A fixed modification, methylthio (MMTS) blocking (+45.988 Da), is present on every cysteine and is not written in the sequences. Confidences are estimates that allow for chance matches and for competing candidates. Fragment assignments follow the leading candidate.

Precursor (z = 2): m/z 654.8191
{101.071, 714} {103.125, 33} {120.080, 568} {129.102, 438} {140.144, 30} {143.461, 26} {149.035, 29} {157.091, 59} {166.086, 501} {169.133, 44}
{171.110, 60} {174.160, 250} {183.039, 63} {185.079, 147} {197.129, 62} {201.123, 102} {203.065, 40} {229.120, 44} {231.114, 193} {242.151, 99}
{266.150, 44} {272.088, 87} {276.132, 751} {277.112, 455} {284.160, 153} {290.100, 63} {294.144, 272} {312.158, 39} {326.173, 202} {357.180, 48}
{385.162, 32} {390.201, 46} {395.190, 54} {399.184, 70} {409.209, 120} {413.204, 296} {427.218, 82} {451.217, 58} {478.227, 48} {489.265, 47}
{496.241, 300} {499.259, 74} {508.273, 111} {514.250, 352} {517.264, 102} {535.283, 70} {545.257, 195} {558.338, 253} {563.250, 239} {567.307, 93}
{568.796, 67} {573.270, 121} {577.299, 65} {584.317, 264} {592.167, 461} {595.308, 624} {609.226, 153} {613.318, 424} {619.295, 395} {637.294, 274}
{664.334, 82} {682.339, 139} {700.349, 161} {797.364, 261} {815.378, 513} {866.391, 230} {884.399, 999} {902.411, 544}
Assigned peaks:
* 166.086 = y1 +F
* 294.144 = y2 +Q
* 284.160 = b3 +SPV
* 413.204 = b4 +E
* 514.250 = b5 +T
* 613.318 = b6 +V
* 700.349 = b7 +S
* 815.378 = b8 +D
* 902.411 = b9 +S
* 276.132 = y2-H2O
* 390.201 = y3-NH3
* 266.150 = b3-H2O
* 395.190 = b4-H2O
* 496.241 = b5-H2O
* 595.308 = b6-H2O
* 682.339 = b7-H2O
* 797.364 = b8-H2O
* 884.399 = b9-H2O
* 169.133 = int(PV-CO)
* 197.129 = int(PV)
* 201.123 = int(TV)
* 203.065 = int(SD)
* 229.120 = int(VE)
* 242.151 = int(LQ)
* 272.088 = int(SDS-H2O)
* 290.100 = int(SDS)
* 326.173 = int(PVE)
* 427.218 = int(PVET)
* 101.071 = Imm-Q
* 120.080 = Imm-F
Ranking:
1. SPVETVSDSLQF (99%)
Modified residues: none | Calculated monoisotopic mass: 1307.6245 Da | Error: -0.7 ppm | Backbone bonds with an ion: 9 of 11 | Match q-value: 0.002 | Protein match: Cell wall mannoprotein PST1 (PST1, Q12355) | Residues: 180-191 | Taxon: Saccharomyces cerevisiae | Neutral mass: 1307.624 Da | Specificity: one end was not made by the enzyme | Order not fixed by the main ion series: S1-V3

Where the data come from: Derived from Saccharomyces cerevisiae. Sample details: material: extracellular vesicles. The peptides result from digestion with trypsin. Spectrometer: Q Exactive.